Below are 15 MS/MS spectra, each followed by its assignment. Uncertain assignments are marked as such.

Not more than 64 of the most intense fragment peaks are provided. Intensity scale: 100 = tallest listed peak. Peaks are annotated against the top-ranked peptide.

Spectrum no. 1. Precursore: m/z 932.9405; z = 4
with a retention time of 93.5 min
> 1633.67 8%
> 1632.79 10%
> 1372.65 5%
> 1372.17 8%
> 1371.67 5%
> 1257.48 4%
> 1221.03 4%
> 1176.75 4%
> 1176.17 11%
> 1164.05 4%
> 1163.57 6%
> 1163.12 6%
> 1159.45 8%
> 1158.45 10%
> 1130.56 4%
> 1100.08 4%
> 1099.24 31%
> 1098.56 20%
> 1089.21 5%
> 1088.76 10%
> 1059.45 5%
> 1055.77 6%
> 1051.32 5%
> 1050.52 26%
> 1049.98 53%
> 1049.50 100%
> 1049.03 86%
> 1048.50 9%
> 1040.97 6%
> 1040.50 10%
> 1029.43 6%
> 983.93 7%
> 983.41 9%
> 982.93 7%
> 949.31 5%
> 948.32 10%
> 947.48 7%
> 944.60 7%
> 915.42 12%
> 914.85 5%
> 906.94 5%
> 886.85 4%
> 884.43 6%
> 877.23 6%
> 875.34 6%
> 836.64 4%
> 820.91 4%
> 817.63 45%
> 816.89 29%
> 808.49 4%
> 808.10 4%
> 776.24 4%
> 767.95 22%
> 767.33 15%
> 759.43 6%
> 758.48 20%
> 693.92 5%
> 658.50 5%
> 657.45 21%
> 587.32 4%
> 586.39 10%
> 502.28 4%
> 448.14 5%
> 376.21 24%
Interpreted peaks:
- y4, 448.14
- y16^2+, 1049.03
- y17^2+, 1098.56
- y18^2+, 1163.12
- y19^2+, 1221.03
- b1, 376.21
- b3, 586.39
- b4, 657.45
- b5, 758.48
- b7, 944.60
- b8, 1059.45
- b12^2+, 767.33
- b13, 1632.79
- b13^2+, 816.89
- b3 M+1, 587.32
- b4 M+1, 658.50
- b5 M+1, 759.43
- b13 M+1, 1633.67
Top candidate: (+304.21)-APLATGEDDDDEVPDLVENFDEASK(+304.21)NEAN(+0.98) 50%; or (+304.21)-APLATGEDDDDEVPDLVENFDEASK(+304.21)N(+0.98)EAN 20%; or (+304.21)-APLATGEDDDDEVPDLVEN(+0.98)FDEASK(+304.21)NEAN 15%
The fragments leave the site open.
Protein's organism: Homo sapiens

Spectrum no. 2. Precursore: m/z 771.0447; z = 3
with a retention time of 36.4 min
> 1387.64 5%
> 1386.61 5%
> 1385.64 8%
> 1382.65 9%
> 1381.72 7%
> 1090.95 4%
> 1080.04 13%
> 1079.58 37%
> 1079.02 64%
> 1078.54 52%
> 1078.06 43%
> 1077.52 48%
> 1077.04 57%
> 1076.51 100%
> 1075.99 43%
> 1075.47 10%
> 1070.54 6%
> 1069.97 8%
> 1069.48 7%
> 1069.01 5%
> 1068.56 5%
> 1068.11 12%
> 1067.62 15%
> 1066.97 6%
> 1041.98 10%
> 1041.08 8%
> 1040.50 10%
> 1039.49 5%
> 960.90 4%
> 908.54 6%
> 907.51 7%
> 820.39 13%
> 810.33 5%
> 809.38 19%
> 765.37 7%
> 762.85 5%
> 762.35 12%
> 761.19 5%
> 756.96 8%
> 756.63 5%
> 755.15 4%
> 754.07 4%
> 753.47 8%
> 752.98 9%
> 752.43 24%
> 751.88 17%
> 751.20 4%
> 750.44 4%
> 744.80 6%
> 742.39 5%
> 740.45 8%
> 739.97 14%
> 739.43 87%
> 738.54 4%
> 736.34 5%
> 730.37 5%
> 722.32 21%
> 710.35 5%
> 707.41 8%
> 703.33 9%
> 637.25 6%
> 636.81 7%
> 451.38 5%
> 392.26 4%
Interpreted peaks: nothing assigned
Top candidate: no confident match

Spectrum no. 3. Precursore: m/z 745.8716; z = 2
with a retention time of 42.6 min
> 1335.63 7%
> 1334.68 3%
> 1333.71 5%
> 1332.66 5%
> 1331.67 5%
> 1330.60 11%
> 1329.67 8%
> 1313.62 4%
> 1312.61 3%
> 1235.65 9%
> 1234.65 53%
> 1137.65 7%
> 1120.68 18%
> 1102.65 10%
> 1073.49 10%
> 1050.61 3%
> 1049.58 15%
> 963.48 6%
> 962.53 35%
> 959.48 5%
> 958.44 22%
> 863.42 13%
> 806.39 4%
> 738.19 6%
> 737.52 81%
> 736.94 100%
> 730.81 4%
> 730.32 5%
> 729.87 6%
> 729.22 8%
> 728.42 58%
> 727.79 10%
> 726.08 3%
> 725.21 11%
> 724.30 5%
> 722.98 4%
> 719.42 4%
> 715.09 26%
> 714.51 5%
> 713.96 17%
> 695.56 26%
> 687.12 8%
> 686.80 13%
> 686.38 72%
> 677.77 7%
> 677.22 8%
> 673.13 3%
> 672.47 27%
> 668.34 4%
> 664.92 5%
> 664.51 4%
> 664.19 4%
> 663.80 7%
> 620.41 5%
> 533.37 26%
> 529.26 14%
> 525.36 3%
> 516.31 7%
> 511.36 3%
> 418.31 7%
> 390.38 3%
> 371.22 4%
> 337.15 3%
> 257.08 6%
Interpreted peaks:
- y2, 257.08
- y3, 371.22
- y5, 529.26
- y10, 958.44
- y11, 1073.49
- b1, 418.31
- b2, 533.37
- b3, 620.41
- b5, 806.39
- b6, 863.42
- b7, 962.53
- b8, 1049.58
- b9, 1120.68
- b10, 1234.65
- b11^2+, 686.38
- y7-NH3, 668.34
- y8-H2O, 724.30
- b9-H2O, 1102.65
- a1, 390.38
- precursor-H2O^2+, 736.94
- y10 M+1, 959.48
- b7 M+1, 963.48
- b8 M+1, 1050.61
- b10 M+1, 1235.65
Top candidate: (+304.21)-IDSEGGVSANHT 99%
Molecular formula: C55[13C]7H100N16[15N]2O24
Explained intensity: 51%
Protein's organism: Homo sapiens
Residues whose order the peaks leave open: E4-G5

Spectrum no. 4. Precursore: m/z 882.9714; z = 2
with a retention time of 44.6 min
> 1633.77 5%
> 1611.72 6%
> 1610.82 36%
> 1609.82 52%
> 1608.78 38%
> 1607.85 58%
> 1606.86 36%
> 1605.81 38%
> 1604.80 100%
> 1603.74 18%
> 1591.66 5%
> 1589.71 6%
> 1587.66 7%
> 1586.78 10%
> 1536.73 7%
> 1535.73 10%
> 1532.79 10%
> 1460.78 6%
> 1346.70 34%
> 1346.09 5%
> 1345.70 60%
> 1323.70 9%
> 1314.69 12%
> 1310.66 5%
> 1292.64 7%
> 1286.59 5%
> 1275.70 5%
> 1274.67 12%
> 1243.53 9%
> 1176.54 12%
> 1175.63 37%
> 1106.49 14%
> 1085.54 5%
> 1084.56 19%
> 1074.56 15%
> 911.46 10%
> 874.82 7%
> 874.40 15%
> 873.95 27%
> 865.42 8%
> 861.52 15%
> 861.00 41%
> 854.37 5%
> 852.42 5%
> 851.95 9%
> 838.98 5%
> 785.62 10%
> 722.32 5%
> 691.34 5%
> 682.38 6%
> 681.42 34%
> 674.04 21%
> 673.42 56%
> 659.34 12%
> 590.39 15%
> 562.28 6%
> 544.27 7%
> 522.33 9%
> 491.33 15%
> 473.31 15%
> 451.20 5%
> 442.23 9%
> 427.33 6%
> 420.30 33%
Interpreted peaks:
- y1, 451.20
- y2, 522.33
- y3, 659.34
- y5, 911.46
- y6, 1074.56
- y7, 1175.63
- y8, 1274.67
- y9, 1345.70
- b1, 420.30
- b2, 491.33
- b3, 590.39
- b4, 691.34
- b5, 854.37
- b7, 1106.49
- b8, 1243.53
- b9, 1314.69
- b2-H2O, 473.31
- a3, 562.28
- a9, 1286.59
- b4-H2O or y9^2+, 673.42
- precursor-H2O^2+, 873.95
- y7 M+1, 1176.54
- y8 M+1, 1275.70
Top candidate: (+304.21)-DAVTYTEHAK(+304.21) + a sodium ion in place of a proton (+21.982 Da) (site open) 90%
Protein's organism: Homo sapiens

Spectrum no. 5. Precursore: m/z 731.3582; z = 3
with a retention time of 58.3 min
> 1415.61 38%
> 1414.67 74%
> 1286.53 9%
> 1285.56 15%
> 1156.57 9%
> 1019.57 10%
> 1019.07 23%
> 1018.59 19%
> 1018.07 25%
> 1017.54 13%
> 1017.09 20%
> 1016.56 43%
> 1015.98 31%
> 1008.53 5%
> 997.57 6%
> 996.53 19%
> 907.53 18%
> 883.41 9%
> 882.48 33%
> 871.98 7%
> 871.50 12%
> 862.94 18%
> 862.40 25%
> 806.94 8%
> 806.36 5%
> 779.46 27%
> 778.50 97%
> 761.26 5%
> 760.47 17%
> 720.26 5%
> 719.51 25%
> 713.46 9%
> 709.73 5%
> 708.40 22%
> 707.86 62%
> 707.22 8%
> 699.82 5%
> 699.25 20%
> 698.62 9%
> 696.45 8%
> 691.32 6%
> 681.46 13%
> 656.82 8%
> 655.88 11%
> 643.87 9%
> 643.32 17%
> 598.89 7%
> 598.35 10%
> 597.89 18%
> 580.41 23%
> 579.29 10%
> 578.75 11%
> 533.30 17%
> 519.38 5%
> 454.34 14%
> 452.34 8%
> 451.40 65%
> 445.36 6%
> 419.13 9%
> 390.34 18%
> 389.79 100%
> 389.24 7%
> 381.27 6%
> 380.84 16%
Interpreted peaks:
- y1, 451.40
- y2, 580.41
- y3, 681.46
- y4, 778.50
- y4^2+, 389.79
- y5, 907.53
- y5^2+, 454.34
- y8^2+, 655.88
- b2, 533.30
- b4, 719.51
- b5, 882.48
- b6, 996.53
- b7, 1156.57
- b7^2+, 578.75
- b8, 1285.56
- b8^2+, 643.32
- b9, 1414.67
- b9^2+, 707.86
- b11^2+, 806.94
- b12^2+, 871.50
- y4-H2O, 760.47
- y6-H2O, 1018.59
- b12-H2O^2+, 862.40
- y1 M+1, 452.34
- y4 M+1, 779.46
- b5 M+1, 883.41
- b6 M+1, 997.57
- b8 M+1, 1286.53
- b9 M+1, 1415.61
Top candidate: (+304.21)-DIN(+0.98)AYNC(+57.02)EEPTEK(+304.21) 95%
Molecular formula: C81[13C]14H148N18[15N]4O34S
Explained intensity: 65%
Protein's organism: Homo sapiens
Residues whose order the peaks leave open: D1-I2, N3-A4

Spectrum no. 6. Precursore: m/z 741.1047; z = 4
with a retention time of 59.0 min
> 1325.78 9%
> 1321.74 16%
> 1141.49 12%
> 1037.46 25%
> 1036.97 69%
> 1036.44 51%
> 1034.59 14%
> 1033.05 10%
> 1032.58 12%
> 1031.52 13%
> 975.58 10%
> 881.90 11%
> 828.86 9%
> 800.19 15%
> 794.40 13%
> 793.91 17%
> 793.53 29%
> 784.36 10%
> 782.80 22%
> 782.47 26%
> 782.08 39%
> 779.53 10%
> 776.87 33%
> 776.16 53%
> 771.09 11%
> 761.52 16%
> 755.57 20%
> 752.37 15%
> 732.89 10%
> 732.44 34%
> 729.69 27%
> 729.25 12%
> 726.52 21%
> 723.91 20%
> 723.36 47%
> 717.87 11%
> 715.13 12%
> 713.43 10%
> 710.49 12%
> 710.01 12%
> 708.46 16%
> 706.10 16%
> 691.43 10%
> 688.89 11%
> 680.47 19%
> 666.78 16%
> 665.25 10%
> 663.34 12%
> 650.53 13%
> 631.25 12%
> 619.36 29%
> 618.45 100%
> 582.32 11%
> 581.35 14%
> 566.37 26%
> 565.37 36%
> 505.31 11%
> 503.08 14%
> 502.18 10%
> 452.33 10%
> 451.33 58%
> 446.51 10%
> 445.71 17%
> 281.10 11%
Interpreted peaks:
- y1, 451.33
- y2, 565.37
- y3, 680.47
- y4, 793.53
- y10^2+, 729.25
- y17^3+, 782.08
- b2, 505.31
- b3, 618.45
- b12^2+, 881.90
- b15^2+, 1036.44
- b17^2+, 1141.49
- y1 M+1, 452.33
- b3 M+1, 619.36
Top candidate: (+304.21)-AEIPC(+57.02)EDEQEQEHN(+0.98)GPLDNK(+304.21) 95%
Molecular formula: C111[13C]14H195N29[15N]4O47S
Explained intensity: 32%
Protein's organism: Homo sapiens
Residues whose order the peaks leave open: A1-E2, P4-E10, Q11-E12, H13-G15

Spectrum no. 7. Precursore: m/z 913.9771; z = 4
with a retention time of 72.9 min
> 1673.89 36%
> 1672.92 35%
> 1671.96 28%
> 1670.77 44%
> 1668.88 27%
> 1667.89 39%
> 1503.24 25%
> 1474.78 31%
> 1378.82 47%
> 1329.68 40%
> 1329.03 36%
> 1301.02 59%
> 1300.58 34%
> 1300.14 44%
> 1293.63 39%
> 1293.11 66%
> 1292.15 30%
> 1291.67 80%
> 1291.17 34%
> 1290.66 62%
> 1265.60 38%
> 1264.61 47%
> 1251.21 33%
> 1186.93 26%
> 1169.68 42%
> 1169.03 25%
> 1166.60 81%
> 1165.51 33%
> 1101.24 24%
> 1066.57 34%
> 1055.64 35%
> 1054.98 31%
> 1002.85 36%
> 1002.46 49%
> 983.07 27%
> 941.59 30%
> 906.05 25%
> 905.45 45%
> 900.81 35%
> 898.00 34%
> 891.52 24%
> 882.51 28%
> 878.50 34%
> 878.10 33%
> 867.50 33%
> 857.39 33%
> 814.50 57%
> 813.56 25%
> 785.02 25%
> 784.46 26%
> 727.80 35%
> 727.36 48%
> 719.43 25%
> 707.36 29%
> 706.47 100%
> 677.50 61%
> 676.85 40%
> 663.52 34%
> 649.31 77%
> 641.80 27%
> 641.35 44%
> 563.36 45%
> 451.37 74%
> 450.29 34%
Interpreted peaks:
- y1, 451.37
- y3, 649.31
- y4, 706.47
- y20^2+, 1186.93
- b9^2+, 641.35
- b10^2+, 676.85
- b11^2+, 727.36
- b12^2+, 785.02
- b13^2+, 813.56
- b14^2+, 878.10
- b22^2+, 1300.14
- b23^2+, 1329.03
- b26^2+, 1503.24
- y4 M+1, 707.36
Top candidate: (+304.21)-HGIILNSEIATN(+0.98)GETSDTLNNVGYQGPTK(+304.21) 65%; or (+304.21)-HGIILN(+0.98)SEIATNGETSDTLNNVGYQGPTK(+304.21) 10%
The fragments leave the site open.

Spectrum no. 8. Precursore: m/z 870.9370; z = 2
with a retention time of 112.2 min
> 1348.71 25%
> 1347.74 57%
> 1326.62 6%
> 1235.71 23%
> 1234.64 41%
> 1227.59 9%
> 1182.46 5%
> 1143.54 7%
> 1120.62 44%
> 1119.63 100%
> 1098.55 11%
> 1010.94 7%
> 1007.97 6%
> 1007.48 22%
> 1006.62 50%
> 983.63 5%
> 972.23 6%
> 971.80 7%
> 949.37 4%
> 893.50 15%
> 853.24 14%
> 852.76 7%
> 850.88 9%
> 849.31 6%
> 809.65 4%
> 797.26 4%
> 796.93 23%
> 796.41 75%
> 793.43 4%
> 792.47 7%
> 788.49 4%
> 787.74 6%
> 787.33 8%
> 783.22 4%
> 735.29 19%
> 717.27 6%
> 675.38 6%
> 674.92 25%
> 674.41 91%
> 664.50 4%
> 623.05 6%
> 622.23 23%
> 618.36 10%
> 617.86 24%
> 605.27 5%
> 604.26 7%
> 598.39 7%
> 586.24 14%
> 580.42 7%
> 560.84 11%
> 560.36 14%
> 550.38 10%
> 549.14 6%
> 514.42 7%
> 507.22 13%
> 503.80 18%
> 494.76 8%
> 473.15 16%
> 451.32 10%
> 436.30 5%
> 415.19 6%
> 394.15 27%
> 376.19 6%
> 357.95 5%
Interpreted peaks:
- y3, 394.15
- y4, 507.22
- y5, 622.23
- y6, 735.29
- y8, 949.37
- b1, 436.30
- b3, 664.50
- b4, 792.47
- b5, 893.50
- b6, 1006.62
- b7, 1119.63
- b8, 1234.64
- b9, 1347.74
- y3-H2O, 376.19
- y5-H2O, 604.26
- y6-H2O, 717.27
- y5 M+1, 623.05
- b4 M+1, 793.43
- b6 M+1, 1007.48
- b7 M+1, 1120.62
- b8 M+1, 1235.71
- b9 M+1, 1348.71
Top candidate: (+304.21)-MLDQTLLDLN(+0.98)EM 90%
Molecular formula: C68[13C]7H126N14[15N]2O26S2
Explained intensity: 49%
Protein's organism: Homo sapiens
Residues whose order the peaks leave open: L2-D3, N10-M12

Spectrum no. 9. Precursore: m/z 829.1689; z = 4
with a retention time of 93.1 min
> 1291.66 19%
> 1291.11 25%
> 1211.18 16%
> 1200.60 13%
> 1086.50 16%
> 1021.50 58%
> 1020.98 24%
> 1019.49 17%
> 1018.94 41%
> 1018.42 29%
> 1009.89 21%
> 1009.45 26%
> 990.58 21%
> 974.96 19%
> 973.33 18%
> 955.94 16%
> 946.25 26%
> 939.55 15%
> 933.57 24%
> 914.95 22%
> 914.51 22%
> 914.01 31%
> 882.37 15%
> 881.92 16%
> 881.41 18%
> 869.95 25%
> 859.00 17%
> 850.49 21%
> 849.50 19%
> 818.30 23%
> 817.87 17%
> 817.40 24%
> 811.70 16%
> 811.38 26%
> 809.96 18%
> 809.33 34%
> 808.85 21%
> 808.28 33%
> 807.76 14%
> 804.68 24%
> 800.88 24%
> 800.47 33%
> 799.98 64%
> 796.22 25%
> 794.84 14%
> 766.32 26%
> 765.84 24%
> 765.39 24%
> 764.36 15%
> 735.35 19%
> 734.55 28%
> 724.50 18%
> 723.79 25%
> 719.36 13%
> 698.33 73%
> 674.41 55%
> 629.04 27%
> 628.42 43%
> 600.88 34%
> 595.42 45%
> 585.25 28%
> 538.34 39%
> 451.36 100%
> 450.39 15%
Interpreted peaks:
- y1, 451.36
- y4, 734.55
- y13^2+, 914.01
- y15^2+, 1020.98
- b4, 719.36
- b6, 933.57
- b7, 990.58
- b13^2+, 809.33
- b13-H2O^2+ or y11^2+, 799.98
- y12^2+ or b14-H2O^2+, 849.50
Top candidate: (+304.21)-LEGDLTGPSVDVEVPDVELEC(+57.02)PDAK(+304.21) and a sodium ion in place of a proton (+21.982 Da), position not fixed by the fragments 40%

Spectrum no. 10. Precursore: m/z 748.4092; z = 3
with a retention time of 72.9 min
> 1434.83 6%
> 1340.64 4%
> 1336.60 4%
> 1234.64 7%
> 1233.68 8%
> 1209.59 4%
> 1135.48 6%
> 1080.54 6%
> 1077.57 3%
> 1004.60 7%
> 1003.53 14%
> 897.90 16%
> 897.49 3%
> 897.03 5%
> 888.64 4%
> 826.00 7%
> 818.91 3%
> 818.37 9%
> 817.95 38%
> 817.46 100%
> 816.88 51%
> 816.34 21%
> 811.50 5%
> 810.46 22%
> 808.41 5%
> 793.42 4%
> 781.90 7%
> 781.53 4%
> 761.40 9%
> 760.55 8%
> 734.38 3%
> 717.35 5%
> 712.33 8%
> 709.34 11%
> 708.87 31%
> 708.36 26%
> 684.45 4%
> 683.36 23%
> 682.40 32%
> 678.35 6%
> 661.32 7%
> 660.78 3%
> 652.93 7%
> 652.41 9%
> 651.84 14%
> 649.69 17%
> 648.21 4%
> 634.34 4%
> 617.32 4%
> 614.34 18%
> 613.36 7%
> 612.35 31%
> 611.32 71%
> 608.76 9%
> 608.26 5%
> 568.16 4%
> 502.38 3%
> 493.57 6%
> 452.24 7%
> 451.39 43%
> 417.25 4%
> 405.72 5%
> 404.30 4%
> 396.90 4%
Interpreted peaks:
- y1, 451.39
- y2, 611.32
- y3, 682.40
- y4, 810.46
- y4^2+, 405.72
- b1, 404.30
- b4, 760.55
- b5, 817.46
- b7, 1003.53
- b9, 1233.68
- b9^2+, 617.32
- b12^2+, 781.53
- b13^2+, 816.88
- b14^2+, 897.03
- y4-NH3, 793.42
- b10-H2O^2+, 651.84
- b11-H2O^2+, 708.87
- b9-H2O^2+ or b9-NH3^2+, 608.76
- y1 M+1, 452.24
- y2 M+1, 612.35
- y4 M+1, 811.50
- b7 M+1, 1004.60
- b9 M+1, 1234.64
Top candidate: (+304.21)-VN(+0.98)QIGSVTESLQAC(+57.02)K(+304.21) 55%; or (+304.21)-VN(+0.98)QIGSVTESIQAC(+57.02)K(+304.21) 35%; or (+304.21)-VNQ(+0.98)IGSVTESIQAC(+57.02)K(+304.21) 5%

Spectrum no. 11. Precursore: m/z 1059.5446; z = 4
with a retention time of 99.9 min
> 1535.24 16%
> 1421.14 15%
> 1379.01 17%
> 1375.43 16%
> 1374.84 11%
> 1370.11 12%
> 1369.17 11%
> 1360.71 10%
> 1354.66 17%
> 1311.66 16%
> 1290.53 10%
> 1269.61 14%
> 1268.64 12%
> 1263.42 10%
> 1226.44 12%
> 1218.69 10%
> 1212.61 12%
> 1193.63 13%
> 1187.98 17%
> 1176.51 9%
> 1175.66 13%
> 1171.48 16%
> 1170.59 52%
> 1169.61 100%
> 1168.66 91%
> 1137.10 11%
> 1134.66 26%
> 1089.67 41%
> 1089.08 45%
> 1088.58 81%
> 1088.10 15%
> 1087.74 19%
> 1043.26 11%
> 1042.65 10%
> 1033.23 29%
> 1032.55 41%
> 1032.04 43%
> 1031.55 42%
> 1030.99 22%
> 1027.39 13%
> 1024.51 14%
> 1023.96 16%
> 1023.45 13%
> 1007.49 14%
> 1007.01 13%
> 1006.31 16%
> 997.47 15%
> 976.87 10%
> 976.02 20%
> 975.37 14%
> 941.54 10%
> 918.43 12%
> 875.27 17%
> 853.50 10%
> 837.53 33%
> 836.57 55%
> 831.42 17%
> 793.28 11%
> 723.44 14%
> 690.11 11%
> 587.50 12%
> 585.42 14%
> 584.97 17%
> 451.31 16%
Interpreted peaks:
- y3, 451.31
- y9, 1168.66
- y9^2+, 584.97
- y17^2+, 1030.99
- y25^3+, 1006.31
- b4, 723.44
- b5, 836.57
- b9, 1218.69
- b16^2+, 1032.04
- b17^2+, 1088.58
- b18^2+, 1137.10
- b20^2+, 1268.64
- y7-NH3, 941.54
- b5 M+1, 837.53
Top candidate: (+304.21)-ALYAIPGLDYVSHEDILPYTSTDQVPIQHELFER with an M+1 precursor 70%

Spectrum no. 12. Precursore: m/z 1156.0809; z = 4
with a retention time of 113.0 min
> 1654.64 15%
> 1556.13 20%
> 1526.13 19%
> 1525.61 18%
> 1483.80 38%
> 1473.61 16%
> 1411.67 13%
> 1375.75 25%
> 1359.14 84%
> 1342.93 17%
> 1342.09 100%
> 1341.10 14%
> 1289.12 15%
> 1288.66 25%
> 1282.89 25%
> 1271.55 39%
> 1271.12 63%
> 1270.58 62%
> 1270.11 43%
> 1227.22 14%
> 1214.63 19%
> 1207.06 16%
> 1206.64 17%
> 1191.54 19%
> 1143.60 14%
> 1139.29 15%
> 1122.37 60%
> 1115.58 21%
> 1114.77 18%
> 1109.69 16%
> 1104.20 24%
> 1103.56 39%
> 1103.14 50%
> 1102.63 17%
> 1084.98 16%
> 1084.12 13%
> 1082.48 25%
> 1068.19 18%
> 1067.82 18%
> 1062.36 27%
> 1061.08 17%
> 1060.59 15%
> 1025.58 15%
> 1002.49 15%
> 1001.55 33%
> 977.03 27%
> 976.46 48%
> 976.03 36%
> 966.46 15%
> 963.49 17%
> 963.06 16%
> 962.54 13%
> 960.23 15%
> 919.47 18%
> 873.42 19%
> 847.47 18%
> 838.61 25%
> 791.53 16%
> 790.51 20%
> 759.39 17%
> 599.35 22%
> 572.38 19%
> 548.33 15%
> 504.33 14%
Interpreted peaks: nothing assigned
Top candidate: unidentified

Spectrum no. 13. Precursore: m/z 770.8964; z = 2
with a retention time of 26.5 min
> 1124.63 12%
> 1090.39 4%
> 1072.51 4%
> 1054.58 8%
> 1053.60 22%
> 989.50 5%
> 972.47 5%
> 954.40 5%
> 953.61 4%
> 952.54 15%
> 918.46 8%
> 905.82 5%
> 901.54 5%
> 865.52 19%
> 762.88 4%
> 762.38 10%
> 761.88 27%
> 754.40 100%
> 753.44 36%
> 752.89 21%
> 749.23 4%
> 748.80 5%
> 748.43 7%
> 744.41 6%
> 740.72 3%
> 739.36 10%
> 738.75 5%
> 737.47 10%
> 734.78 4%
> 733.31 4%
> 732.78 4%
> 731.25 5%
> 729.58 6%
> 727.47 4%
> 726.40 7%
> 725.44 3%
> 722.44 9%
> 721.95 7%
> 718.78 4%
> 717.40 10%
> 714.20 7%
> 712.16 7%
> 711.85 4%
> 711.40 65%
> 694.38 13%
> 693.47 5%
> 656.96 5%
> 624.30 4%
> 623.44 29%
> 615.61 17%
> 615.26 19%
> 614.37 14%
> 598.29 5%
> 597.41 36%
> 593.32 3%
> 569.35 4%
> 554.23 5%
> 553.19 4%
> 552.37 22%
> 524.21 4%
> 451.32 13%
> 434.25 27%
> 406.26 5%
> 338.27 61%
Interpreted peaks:
- y1, 451.32
- y2, 552.37
- y3, 623.44
- y4, 694.38
- y6, 865.52
- y7, 952.54
- y8, 1053.60
- y9, 1124.63
- b9, 733.31
- b11, 918.46
- b12, 989.50
- b13, 1090.39
- y1-NH3, 434.25
- b12-NH3, 972.47
- b13-H2O, 1072.51
- precursor-H2O^2+, 761.88
- y2 M+1, 553.19
- y3 M+1, 624.30
- y7 M+1, 953.61
- y8 M+1, 1054.58
Top candidate: SSGNAATSGNAATK(+304.21) 99%
Molecular formula: C55[13C]7H106N18[15N]2O25
Explained intensity: 31%
Protein's organism: Homo sapiens
Residues whose order the peaks leave open: S1-A5

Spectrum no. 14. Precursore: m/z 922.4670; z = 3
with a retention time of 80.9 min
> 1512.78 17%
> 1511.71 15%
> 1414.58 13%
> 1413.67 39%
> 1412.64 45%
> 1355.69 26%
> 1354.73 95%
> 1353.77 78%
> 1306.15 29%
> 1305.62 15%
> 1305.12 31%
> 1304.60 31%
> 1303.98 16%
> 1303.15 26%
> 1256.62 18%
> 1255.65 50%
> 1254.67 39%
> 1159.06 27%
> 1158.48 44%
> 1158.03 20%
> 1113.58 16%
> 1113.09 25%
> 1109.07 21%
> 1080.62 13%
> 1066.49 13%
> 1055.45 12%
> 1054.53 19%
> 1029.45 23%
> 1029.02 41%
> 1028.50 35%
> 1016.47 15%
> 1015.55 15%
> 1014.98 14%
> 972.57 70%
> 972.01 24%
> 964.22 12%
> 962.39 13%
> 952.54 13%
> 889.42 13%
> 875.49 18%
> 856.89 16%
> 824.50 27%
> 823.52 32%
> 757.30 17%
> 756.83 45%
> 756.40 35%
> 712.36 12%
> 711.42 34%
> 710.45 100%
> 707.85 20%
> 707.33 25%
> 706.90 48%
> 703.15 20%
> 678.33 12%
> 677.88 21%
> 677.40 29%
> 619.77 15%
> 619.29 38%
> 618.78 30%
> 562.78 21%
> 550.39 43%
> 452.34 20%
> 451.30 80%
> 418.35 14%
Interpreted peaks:
- y1, 451.30
- y2, 550.39
- y3, 710.45
- y4, 823.52
- y5, 952.54
- y6, 1080.62
- y9, 1412.64
- y9^2+, 706.90
- y10, 1511.71
- y10^2+, 756.83
- y12^2+, 856.89
- y16^2+, 1066.49
- b1, 418.35
- b7, 1054.53
- b9, 1254.67
- b10, 1353.77
- b10^2+, 677.40
- b15^2+, 972.01
- b16^2+, 1028.50
- b18^2+, 1158.48
- a8, 1113.58
- y1 M+1, 452.34
- y3 M+1, 711.42
- b7 M+1, 1055.45
- y9 M+1, 1413.67
- y10 M+1, 1512.78
Top candidate: (+304.21)-LC(+57.02)GSGFQSIVN(+0.98)GC(+57.02)QEIC(+57.02)VK(+304.21) 95%
Molecular formula: C105[13C]14H195N27[15N]4O37S3
Explained intensity: 48%
Protein's organism: Homo sapiens
Residues whose order the peaks leave open: C2-G3, S4-Q7, S8-I9, N11-C13

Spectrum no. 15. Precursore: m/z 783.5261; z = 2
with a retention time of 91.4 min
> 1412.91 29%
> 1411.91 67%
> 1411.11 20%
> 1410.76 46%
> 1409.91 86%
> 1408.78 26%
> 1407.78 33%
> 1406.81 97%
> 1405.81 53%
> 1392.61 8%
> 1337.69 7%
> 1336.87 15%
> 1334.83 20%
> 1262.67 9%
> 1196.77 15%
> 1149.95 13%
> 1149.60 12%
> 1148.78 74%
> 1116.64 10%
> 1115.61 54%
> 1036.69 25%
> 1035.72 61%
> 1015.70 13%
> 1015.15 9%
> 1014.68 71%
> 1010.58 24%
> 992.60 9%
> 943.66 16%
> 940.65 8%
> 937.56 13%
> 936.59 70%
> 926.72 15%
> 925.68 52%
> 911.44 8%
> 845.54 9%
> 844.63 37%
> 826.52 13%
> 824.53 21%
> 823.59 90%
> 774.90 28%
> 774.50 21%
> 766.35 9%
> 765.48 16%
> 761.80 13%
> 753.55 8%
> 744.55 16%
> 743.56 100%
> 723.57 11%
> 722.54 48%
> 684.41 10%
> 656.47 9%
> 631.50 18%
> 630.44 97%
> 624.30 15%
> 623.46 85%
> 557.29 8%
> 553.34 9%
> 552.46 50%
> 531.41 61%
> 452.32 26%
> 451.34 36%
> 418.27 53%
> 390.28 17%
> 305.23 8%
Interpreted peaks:
- y1, 451.34
- y2, 552.46
- y3, 623.46
- y4, 722.54
- y5, 823.59
- y6, 936.59
- y7, 1035.72
- y8, 1148.78
- b1, 418.27
- b2, 531.41
- b3, 630.44
- b4, 743.56
- b5, 844.63
- b6, 943.66
- b7, 1014.68
- b8, 1115.61
- b5-H2O, 826.52
- b6-H2O, 925.68
- a1, 390.28
- precursor-H2O^2+, 774.50
- y2 M+1, 553.34
- y3 M+1, 624.30
- b3 M+1, 631.50
- y4 M+1, 723.57
- b4 M+1, 744.55
- y5 M+1, 824.53
- b5 M+1, 845.54
- b6-H2O M+1, 926.72
- y6 M+1, 937.56
- y7 M+1, 1036.69
- b8 M+1, 1116.64
- y8 M+1, 1149.60
Top candidate: (+304.21)-LLVITVATK(+304.21) 75%; or (+304.21)-LLVLTVATK(+304.21) 25%
The sequence fits with Ile and with Leu.

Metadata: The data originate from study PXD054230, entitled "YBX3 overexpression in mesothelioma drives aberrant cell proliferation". The sample derives from Homo sapiens. The study examines changes in RNA-binding proteins in malignant pleural mesothelioma using orthogonal organic phase separation (OOPS). Interfaces (RNA-bound proteins) and inputs (total proteome) of three patient-derived mesothelioma cell lines and healthy primary control cells grown under standard conditions were TMT-multiplexed and analysed, with each deposited result covering all cell lines. The sample: material: cultured cells; mixed conditions: mesothelioma patient-derived cell lines 7T, 8T, 13T and healthy primary control cells. Proteins were subjected to digestion with trypsin. Fragmentation by CID; spectra measured on Orbitrap Fusion Lumos. MS2 resolution: low (0.5 m/z tolerance).